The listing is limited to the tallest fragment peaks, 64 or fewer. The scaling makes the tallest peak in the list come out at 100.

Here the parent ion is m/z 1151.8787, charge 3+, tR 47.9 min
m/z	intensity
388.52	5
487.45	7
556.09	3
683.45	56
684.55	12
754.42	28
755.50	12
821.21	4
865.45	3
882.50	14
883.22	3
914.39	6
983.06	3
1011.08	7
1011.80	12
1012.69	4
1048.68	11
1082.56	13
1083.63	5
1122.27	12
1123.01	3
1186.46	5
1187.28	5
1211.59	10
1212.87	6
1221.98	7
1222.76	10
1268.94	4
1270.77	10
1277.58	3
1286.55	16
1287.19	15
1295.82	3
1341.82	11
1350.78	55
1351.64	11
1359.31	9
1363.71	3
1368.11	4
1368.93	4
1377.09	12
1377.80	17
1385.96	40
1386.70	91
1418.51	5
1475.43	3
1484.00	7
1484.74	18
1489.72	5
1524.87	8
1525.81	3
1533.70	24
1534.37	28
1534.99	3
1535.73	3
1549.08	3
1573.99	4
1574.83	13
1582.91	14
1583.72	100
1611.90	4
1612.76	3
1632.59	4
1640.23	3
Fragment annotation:
b(29)²⁺: 1583.72
y(7): 683.45
b(24)²⁺: 1350.78
b(25)²⁺: 1385.96
y(8): 754.42
b(14) or b(28)²⁺: 1533.70
b(23)²⁺: 1286.55
y(9): 882.50
y(11): 1082.56
b(25)-H2O²⁺: 1377.09
y(7) 13C: 684.55
y(8) 13C: 755.50
b(20)²⁺: 1122.27
b(19)²⁺: 1048.68
y(23)²⁺: 1270.77
y(12): 1211.59
b(28)-H2O²⁺: 1524.87
y(5): 487.45
b(9): 914.39
y(11) 13C: 1083.63
b(21)²⁺: 1186.46
y(14): 1489.72
b(30)²⁺: 1611.90
b(18)²⁺: 983.06
b(23)-H2O²⁺: 1277.58
y(9)-NH3: 865.45
b(31)²⁺: 1640.23
y(25)²⁺: 1363.71
Assignment: TKEPGSQGEPLYMDVC[Carbamidomethyl]TAMFEAEQAPVVVGGR - 99%
Calculated monoisotopic mass: 3452.6051 Da
Mass error: +2.7 ppm
Backbone bonds with an ion: 13 of 31
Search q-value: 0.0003
Protein match: Pyruvate:ferredoxin oxidoreductase (nifJ_3, A0A136WEC6)
Protein positions: 330-361
Organism: Anaerotignum neopropionicum
Residues the ladder does not order: T1-Q7, G8-E9, P10-A18, A22-E23, P26-V27

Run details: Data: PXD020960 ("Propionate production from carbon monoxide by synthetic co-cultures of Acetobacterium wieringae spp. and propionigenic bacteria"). The study covers Acetobacterium wieringae and Anaerotignum neopropionicum DSM 3847. Cell pellets lysed in SDS buffer with sonication; 60 µg protein run shortly on SDS-PAGE, lane cut into four slices, reduced, alkylated, in-gel trypsin digested, C18 cleanup; nanoLC C18 reversed phase, LTQ-Orbitrap XL positive mode, data-dependent CID MS/MS, label-free quantitation. Sample conditions: strain: Acetobacterium wieringae strain JM + Anaerotignum neopropionicum DSM 3847; material: cell pellet; treatment: carbon monoxide with 20 mM acetate; medium: basal medium with 1 mM formate, 0.1 g/L yeast extract, 20 mM acetate, CO/N2/CO2 (50:30:20) headspace; time: day 4; extract: SDS lysate, in-gel trypsin digest; fraction: gel slice 1. The protease here was trypsin. Acquired with CID fragmentation. Expect fragment mass errors of up to 0.5 m/z.